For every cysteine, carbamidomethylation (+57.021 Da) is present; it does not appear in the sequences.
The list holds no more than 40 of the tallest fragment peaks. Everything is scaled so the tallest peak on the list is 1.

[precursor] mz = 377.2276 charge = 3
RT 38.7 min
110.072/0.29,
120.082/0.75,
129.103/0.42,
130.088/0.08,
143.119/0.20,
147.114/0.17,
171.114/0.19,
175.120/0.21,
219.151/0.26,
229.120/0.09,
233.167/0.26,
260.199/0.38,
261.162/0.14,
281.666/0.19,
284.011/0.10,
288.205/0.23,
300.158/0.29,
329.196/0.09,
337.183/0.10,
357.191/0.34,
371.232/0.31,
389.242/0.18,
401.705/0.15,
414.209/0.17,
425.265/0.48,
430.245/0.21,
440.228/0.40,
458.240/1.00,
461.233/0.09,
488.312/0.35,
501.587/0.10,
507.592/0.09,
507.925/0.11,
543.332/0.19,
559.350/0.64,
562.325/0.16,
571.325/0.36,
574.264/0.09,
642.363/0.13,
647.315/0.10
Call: RAETLAVEIK
Confidence in the match: 99%
Other possibilities: nothing close
Chemical formula: C49H88N14O16
Error: +9.5 ppm
Intensity explained: 60%
From protein: Intraflagellar transport protein 74 homolog (IFT74, Q96LB3)
Protein positions: 135-144
Protein's organism: Homo sapiens
Observed mass: 1128.661 Da
Order not shown by the fragments: R1-E3
Marked peaks: {"129.103": "y1-H2O", "130.088": "y1-NH3", "143.119": "int(AV-CO)", "147.114": "y1", "171.114": "int(AV)", "229.120": "int(VE)", "260.199": "y2", "300.158": "int(AVE)", "329.196": "a3", "357.191": "b3", "371.232": "y3-H2O", "389.242": "y3", "430.245": "a4", "440.228": "b4-H2O", "458.240": "b4", "488.312": "y4", "543.332": "a5", "559.350": "y5", "571.325": "b5", "642.363": "b6"}

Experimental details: The material is from Homo sapiens. Proteins were proteolysed with trypsin. Precursors were fragmented using HCD.